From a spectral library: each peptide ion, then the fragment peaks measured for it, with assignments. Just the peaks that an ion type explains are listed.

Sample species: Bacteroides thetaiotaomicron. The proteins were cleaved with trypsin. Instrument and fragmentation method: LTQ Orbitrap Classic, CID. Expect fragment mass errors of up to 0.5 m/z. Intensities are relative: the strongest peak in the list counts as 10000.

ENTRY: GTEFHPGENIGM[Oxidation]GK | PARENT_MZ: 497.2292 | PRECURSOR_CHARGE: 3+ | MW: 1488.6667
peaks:
{159.07, 287} [b2]
{270.09, 238} [b3-H2O]
{408.27, 1597} [y4]
{409.29, 131} [y4 iso1]
{444.69, 219} [y12+++]
{459.92, 3823} [y9++]
{478.41, 443} [y13+++]
{485.57, 2167} [b9++]
{521.45, 213} [y5]
{528.50, 696} [y10++]
{532.85, 474} [b10-H2O++]
{541.92, 762} [b10++]
{554.33, 1068} [b5-H2O]
{555.31, 230} [b5-H2O iso1]
{602.05, 3555} [y11++]
{657.57, 1597} [y12-H2O++]
{666.58, 10000} [y12++]
Estimated confidence: almost certain